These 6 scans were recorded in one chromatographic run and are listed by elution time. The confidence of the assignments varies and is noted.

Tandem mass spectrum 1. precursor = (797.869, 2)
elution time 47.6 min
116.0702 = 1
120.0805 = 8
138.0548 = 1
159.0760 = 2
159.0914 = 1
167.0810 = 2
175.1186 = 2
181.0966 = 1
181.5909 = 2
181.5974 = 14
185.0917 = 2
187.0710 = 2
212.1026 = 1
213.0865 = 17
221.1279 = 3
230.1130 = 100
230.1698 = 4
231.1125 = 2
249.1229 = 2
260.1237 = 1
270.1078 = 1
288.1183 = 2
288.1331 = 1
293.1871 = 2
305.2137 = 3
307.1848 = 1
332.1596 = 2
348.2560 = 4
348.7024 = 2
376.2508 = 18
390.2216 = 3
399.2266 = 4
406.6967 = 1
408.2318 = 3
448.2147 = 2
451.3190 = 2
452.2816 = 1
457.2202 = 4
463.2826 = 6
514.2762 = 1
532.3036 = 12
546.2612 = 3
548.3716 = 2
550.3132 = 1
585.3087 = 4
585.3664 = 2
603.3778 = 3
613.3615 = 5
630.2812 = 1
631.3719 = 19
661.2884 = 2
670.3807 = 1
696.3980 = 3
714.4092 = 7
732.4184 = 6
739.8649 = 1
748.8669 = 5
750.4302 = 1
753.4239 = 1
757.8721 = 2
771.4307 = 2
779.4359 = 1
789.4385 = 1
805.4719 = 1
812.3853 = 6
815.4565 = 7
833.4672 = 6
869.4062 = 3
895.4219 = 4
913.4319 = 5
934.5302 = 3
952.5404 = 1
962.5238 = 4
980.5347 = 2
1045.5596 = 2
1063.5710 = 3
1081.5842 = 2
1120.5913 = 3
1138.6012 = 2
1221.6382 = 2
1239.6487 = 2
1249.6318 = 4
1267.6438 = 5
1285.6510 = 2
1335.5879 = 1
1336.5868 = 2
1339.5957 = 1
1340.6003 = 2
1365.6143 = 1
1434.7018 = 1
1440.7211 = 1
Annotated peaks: 230.1130 = y2, 376.2508 = b1, 463.2826 = b2, 630.2812 = b3, 1365.6143 = b10, 212.1026 = y2-H2O, 213.0865 = y2-NH3, 532.3036 = b3-H3PO4, 631.3719 = b4-H3PO4, 732.4184 = b5-H3PO4, 812.3853 = b5-H2O, 833.4672 = b6-H3PO4, 913.4319 = b6-H2O, 980.5347 = b7-H3PO4, 1081.5842 = b8-H3PO4, 1138.6012 = b9-H3PO4, 1267.6438 = b10-H3PO4, 348.2560 = a1, 159.0760 = TG internal, 187.0710 = GE internal, 221.1279 = TF-CO internal, 231.1125 = TF-H2O internal, 249.1229 = TF internal, 270.1078 = TGE-H2O internal, 288.1183 = TGE internal, 120.0805 = immonium F, 305.2137 = cleaved tag
Putative peptide: [TMTpro]-ASS[Phospho]VTTFTGEPN
Posterior probability: 90%
Monoisotopic mass: 1593.7248 Da
Intensity explained: 60%
Cleavages seen: 4 of 11
Termini: one end was not made by the enzyme
Residues the ladder does not order: V4-E10, P11-N12

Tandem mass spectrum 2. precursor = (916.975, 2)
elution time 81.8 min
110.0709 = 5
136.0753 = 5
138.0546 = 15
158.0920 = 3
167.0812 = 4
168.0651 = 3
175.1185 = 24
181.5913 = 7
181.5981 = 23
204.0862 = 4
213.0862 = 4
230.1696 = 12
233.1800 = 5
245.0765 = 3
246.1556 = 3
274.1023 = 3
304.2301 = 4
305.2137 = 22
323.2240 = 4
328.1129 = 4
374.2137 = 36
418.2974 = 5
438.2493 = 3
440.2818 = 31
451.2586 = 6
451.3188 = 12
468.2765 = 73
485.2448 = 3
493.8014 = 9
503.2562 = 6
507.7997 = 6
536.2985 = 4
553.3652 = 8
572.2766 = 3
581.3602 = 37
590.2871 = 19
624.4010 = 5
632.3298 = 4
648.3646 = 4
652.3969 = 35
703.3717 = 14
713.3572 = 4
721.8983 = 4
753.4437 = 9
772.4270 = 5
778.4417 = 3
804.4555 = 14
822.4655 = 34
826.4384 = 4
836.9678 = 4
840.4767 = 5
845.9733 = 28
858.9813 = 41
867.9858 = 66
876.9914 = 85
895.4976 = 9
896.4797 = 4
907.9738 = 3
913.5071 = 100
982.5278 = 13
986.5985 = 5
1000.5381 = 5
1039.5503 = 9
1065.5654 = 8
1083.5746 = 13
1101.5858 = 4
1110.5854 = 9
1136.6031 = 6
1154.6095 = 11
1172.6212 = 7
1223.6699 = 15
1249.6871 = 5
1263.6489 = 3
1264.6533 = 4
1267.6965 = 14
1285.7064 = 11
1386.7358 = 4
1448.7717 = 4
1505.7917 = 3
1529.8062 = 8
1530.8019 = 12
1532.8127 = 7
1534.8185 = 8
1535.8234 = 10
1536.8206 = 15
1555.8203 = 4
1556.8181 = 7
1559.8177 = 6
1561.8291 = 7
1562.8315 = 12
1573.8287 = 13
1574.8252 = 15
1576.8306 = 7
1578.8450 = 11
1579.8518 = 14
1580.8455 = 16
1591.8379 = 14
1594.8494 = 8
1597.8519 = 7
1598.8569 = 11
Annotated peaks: 175.1185 = y1, 246.1556 = y2, 374.2137 = y4, 503.2562 = y5, 590.2871 = y6, 703.3717 = y7, 913.5071 = y9, 468.2765 = b1, 581.3602 = b2, 652.3969 = b3, 753.4437 = b4, 158.0920 = y1-NH3, 485.2448 = y5-H2O, 572.2766 = y6-H2O, 895.4976 = y9-H2O, 896.4797 = y9-NH3, 982.5278 = y10-H3PO4, 1083.5746 = y11-H3PO4, 1154.6095 = y12-H3PO4, 1267.6965 = y13-H3PO4, 822.4655 = b5-H3PO4, 440.2818 = a1, 553.3652 = a2, 624.4010 = a3, 867.9858 = parent-H3PO4++, 907.9738 = parent-H2O++, 274.1023 = SEG internal, 136.0753 = immonium Y, 305.2137 = cleaved tag
Putative peptide: [TMTpro]-YLATS[Phospho]PILSEGAAR
Posterior probability: 99%
Monoisotopic mass: 1831.9406 Da
Intensity explained: 48%
Cleavages seen: 11 of 13
Termini: one end was not made by the enzyme
Residues the ladder does not order: P6-I7, G11-A12

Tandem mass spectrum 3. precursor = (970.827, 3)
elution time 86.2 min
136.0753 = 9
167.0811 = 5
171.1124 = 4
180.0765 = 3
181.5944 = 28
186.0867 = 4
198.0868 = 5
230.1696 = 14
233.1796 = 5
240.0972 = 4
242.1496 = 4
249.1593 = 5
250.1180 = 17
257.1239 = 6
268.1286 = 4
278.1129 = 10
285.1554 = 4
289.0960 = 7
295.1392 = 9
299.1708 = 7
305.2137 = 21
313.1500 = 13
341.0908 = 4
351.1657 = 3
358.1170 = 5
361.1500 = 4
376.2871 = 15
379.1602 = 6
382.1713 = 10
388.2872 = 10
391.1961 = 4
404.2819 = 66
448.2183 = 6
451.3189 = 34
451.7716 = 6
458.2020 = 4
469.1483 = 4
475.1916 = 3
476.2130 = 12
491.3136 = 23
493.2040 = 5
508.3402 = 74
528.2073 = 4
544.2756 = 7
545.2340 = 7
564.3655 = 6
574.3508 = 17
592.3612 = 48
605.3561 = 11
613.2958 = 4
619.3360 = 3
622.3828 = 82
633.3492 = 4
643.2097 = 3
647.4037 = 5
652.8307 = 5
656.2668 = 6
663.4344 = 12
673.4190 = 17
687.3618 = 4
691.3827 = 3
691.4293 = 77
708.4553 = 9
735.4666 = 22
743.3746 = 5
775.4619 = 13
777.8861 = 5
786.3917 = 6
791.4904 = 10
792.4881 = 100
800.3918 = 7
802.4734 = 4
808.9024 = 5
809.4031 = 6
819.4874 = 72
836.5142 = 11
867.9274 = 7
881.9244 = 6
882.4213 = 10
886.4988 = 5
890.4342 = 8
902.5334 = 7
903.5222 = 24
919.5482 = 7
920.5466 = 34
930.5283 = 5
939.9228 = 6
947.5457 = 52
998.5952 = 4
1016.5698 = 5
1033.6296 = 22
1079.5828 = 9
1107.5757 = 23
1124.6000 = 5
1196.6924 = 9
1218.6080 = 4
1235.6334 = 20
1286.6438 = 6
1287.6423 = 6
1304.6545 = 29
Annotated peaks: 451.3189 = y1, 508.3402 = y2, 622.3828 = y3, 735.4666 = y4, 792.4881 = y5, 920.5466 = y6, 1033.6296 = y7, 1196.6924 = y8, 404.2819 = b1, 491.3136 = b2, 592.3612 = b3, 691.4293 = b4, 819.4874 = b5, 947.5457 = b6, 1107.5757 = b7, 1235.6334 = b8, 605.3561 = y3-NH3, 775.4619 = y5-NH3, 903.5222 = y6-NH3, 574.3508 = b3-H2O, 673.4190 = b4-H2O, 1218.6080 = b8-NH3, 1304.6545 = b9-H3PO4, 376.2871 = a1, 564.3655 = a3, 663.4344 = a4, 791.4904 = a5, 919.5482 = a6, 1079.5828 = a7, 171.1124 = GL internal, 186.0867 = QG internal, 242.1496 = LQ internal, 250.1180 = NY-CO internal, 257.1239 = QQ internal, 278.1129 = NY internal, 285.1554 = GLN internal, 289.0960 = QC[Carbamidomethyl] internal, 295.1392 = PTN-H2O internal, 299.1708 = LQG internal, 313.1500 = PTN internal, 361.1500 = TNY-H2O internal, 379.1602 = TNY internal, 391.1961 = NYL internal, 476.2130 = PTNY internal, 136.0753 = immonium Y, 305.2137 = cleaved tag
Putative peptide: [TMTpro]-VSTVQQC[Carbamidomethyl]QS[Phospho]PTNYLQGLNGK[TMTpro]
Posterior probability: 98%
Monoisotopic mass: 2909.4604 Da
Intensity explained: 77%
Cleavages seen: 16 of 19
Residues the ladder does not order: S9-N12

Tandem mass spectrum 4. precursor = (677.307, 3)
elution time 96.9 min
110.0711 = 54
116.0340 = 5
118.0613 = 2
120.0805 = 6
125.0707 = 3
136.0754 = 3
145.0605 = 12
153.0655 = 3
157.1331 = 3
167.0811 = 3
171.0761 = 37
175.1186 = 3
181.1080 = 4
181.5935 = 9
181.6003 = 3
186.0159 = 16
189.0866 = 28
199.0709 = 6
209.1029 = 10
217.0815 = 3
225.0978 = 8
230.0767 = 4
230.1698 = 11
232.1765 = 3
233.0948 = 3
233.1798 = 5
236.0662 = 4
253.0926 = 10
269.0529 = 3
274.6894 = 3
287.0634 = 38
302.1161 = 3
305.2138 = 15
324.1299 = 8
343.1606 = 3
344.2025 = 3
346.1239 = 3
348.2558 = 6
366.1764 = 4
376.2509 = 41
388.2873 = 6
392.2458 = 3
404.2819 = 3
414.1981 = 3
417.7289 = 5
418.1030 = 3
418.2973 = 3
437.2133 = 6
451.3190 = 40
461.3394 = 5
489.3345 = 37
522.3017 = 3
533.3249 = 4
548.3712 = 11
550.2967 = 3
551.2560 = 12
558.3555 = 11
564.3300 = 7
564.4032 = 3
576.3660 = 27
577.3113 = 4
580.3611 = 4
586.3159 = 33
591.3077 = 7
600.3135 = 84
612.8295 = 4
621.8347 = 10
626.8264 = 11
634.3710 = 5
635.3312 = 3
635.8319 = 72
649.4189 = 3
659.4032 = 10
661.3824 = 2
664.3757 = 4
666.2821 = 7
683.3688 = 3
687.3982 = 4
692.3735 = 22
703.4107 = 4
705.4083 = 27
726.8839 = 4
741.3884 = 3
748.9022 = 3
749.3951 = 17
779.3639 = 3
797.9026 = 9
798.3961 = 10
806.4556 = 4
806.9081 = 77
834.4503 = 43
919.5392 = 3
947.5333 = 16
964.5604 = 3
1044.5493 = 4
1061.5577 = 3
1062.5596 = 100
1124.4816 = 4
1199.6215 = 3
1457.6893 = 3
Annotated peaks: 287.0634 = y2, 418.1030 = y3, 376.2509 = b1, 489.3345 = b2, 576.3660 = b3, 705.4083 = b4, 834.4503 = b5, 947.5333 = b6, 1062.5596 = b7, 1199.6215 = b8, 600.3135 = b8++, 635.8319 = b9++, 692.3735 = b10++, 749.3951 = b11++, 806.9081 = b12++, 189.0866 = y2-H3PO4, 269.0529 = y2-H2O, 558.3555 = b3-H2O, 687.3982 = b4-H2O, 1044.5493 = b7-H2O, 591.3077 = b8-H2O++, 626.8264 = b9-H2O++, 683.3688 = b10-H2O++, 797.9026 = b12-H2O++, 798.3961 = b12-NH3++, 348.2558 = a1, 461.3394 = a2, 548.3712 = a3, 806.4556 = a5, 919.5392 = a6, 181.1080 = HA-CO internal, 199.0709 = SE-H2O internal, 209.1029 = HA internal, 217.0815 = SE internal, 225.0978 = DH-CO internal, 230.0767 = ND internal, 253.0926 = DH internal, 324.1299 = DHA internal, 343.1606 = LND internal, 346.1239 = SEE internal, 366.1764 = LDH internal, 414.1981 = ALND internal, 437.2133 = LDHA internal, 110.0711 = immonium H, 305.2138 = cleaved tag
Putative peptide: [TMTpro]-AISEELDHALNDMT[Phospho]S
Posterior probability: 50%
Close rivals: [TMTpro]-AISEELDHALNDMTS[Phospho] [50%]

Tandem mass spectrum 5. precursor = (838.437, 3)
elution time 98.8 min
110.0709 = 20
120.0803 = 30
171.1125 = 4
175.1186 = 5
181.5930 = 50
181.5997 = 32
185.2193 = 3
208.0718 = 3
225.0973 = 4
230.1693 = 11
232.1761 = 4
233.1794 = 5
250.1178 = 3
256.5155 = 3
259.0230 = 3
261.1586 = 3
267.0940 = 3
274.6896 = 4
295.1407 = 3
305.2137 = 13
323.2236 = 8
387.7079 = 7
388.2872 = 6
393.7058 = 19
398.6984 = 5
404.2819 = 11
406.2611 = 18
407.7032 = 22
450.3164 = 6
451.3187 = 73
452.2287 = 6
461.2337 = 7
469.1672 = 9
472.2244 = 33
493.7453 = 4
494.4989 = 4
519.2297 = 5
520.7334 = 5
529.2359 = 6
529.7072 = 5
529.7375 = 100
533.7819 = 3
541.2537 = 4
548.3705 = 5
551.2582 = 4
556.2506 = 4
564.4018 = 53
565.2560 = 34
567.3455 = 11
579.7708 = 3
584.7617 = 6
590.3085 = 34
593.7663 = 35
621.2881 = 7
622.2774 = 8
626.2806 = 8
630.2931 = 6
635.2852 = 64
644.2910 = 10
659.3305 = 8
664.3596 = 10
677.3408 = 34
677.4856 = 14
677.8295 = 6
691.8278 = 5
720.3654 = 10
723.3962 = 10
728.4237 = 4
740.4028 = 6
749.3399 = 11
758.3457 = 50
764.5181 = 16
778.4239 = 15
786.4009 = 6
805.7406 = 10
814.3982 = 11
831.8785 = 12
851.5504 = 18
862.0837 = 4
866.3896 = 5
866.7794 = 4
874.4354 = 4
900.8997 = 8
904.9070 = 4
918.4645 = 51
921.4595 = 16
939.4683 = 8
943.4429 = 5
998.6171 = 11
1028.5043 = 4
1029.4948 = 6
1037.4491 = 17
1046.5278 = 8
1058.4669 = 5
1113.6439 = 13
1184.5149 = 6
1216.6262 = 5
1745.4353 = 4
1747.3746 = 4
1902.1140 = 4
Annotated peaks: 451.3187 = y1, 564.4018 = y2, 677.4856 = y3, 764.5181 = y4, 851.5504 = y5, 998.6171 = y6, 1113.6439 = y7, 728.4237 = y11++, 406.2611 = b1, 590.3085 = b3, 677.3408 = b4, 814.3982 = b5, 407.7032 = b5++, 943.4429 = b6, 472.2244 = b6++, 1058.4669 = b7, 529.7375 = b7++, 565.2560 = b8++, 593.7663 = b9++, 644.2910 = b10++, 758.3457 = b12++, 831.8785 = b13++, 659.3305 = b4-H2O, 398.6984 = b5-H2O++, 520.7334 = b7-H2O++, 556.2506 = b8-H2O++, 584.7617 = b9-H2O++, 635.2852 = b10-H2O++, 691.8278 = b11-H2O++, 749.3399 = b12-H2O++, 866.3896 = b14-H2O++, 786.4009 = a5, 225.0973 = SH internal, 469.1672 = DSHE internal, 110.0709 = immonium H, 120.0803 = immonium F, 305.2137 = cleaved tag
Putative peptide: [TMTpro]-TS[Dehydrated]DSHEDAGTLDFSSLLK[TMTpro]
Posterior probability: 70%
Close rivals: [TMTpro]-TSDS[Dehydrated]HEDAGTLDFSSLLK[TMTpro] [10%]; [TMTpro]-TSD[Dehydrated]SHEDAGTLDFSSLLK[TMTpro] [5%]

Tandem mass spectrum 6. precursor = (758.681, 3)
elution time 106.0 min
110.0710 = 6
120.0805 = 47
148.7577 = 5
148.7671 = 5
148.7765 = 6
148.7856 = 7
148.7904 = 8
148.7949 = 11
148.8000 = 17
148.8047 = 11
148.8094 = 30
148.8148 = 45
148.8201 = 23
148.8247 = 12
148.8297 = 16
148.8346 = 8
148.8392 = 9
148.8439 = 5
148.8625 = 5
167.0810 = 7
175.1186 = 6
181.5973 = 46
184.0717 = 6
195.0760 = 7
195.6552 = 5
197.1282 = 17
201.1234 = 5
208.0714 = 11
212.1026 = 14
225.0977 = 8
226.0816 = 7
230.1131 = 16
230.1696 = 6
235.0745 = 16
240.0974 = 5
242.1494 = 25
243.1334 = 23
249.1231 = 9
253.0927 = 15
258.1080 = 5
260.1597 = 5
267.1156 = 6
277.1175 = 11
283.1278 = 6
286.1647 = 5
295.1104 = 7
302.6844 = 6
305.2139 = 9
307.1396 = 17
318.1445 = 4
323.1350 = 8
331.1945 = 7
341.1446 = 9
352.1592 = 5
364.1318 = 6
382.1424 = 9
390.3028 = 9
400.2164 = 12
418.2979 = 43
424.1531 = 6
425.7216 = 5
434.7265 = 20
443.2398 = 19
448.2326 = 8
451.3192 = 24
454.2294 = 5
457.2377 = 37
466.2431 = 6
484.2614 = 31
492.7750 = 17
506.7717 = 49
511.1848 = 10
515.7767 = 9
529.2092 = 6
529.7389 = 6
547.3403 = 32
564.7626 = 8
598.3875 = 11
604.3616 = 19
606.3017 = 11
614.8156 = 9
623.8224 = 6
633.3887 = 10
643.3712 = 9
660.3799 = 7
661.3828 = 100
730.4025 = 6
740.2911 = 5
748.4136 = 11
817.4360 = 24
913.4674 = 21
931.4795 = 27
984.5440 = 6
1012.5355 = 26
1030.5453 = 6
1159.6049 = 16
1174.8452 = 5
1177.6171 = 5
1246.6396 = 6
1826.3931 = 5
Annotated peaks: 260.1597 = y2, 418.2979 = b1, 547.3403 = b2, 604.3616 = b3, 661.3828 = b4, 748.4136 = b5, 242.1494 = y2-H2O, 243.1334 = y2-NH3, 643.3712 = b4-H2O, 730.4025 = b5-H2O, 817.4360 = b6-H3PO4, 931.4795 = b7-H3PO4, 1030.5453 = b8-H3PO4, 1177.6171 = b9-H3PO4, 390.3028 = a1, 633.3887 = a4, 364.1318 = FSM[Oxidation]-H2O internal, 382.1424 = FSM[Oxidation] internal, 424.1531 = M[Oxidation]FE internal, 511.1848 = SM[Oxidation]FE internal, 529.2092 = FSM[Oxidation]F internal, 120.0805 = immonium F, 305.2139 = cleaved tag
Putative peptide: [TMTpro]-IEGGSS[Phospho]NVFSM[Oxidation]FEQTQI
Posterior probability: 95%
Monoisotopic mass: 2273.0248 Da
Intensity explained: 33%
Cleavages seen: 6 of 16
Termini: one end was not made by the enzyme
Residues the ladder does not order: S6-T15, Q16-I17

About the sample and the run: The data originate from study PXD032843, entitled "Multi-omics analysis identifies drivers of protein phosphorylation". This one is from Mus musculus. The study asks which genetic factors drive protein phosphorylation across genetically diverse mice. Heart, kidney and liver from one male and one female mouse of each of 58 Collaborative Cross strains were profiled for proteins, phosphopeptides and transcripts. Phosphorylation QTL were mapped and mediation analysis identified kinases and other regulators. Each run is a TMT multiplex of many mice. Proteins were proteolysed with trypsin. Fragmentation | HCD.